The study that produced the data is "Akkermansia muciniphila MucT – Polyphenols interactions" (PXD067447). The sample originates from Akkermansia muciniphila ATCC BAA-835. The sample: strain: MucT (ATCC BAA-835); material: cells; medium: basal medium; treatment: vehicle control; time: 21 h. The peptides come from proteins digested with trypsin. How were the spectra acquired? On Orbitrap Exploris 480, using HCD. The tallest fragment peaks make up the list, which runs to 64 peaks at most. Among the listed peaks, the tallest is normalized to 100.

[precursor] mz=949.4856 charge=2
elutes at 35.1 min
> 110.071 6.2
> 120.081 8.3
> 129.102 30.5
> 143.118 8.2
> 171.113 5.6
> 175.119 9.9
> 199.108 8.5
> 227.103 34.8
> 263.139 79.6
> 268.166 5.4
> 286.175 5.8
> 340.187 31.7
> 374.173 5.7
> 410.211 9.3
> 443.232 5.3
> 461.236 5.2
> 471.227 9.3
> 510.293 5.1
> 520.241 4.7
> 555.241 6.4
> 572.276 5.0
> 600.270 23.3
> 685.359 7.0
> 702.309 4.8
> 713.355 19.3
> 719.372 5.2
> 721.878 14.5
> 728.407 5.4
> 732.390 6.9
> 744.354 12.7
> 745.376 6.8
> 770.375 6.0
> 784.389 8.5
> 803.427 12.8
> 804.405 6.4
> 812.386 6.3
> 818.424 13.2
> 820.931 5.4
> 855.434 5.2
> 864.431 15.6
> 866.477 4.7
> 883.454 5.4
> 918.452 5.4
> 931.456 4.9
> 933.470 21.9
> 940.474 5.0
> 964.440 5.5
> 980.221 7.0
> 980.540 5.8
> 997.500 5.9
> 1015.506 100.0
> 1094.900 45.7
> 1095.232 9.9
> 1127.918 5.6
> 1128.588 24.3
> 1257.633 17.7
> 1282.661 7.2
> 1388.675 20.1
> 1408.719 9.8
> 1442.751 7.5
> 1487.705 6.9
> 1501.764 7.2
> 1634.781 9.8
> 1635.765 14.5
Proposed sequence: AVPEIMELPDAGTLQEGK (prob. 99%)
Chemical formula: C82H136N20O29S; Theoretical neutral mass: 1896.9503 Da; Precursor error: +3.4 ppm; Matched intensity: 46%; Bonds covered: 11 of 17; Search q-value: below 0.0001; Protein match: Metal dependent phosphohydrolase (Amuc_0264, B2UMF8); Position in protein: 550-567; Protein's organism: Akkermansia muciniphila; Measured neutral mass: 1896.957 Da
Annotated peaks: 129.102 = y1-18, 143.118 = a2, 171.113 = b2, 268.166 = b3, 340.187 = int(PEI), 374.173 = int(EIM), 461.236 = y4, 471.227 = int(PEIM), 510.293 = b5, 600.270 = int(PEIME), 713.355 = int(PEIMEL), 732.390 = y7, 770.375 = b7, 803.427 = y8, 864.431 = y16^2, 883.454 = b8, 918.452 = y9, 940.474 = p-18^2, 997.500 = y10-18, 1015.506 = y10, 1128.588 = y11, 1257.633 = y12, 1388.675 = y13, 1501.764 = y14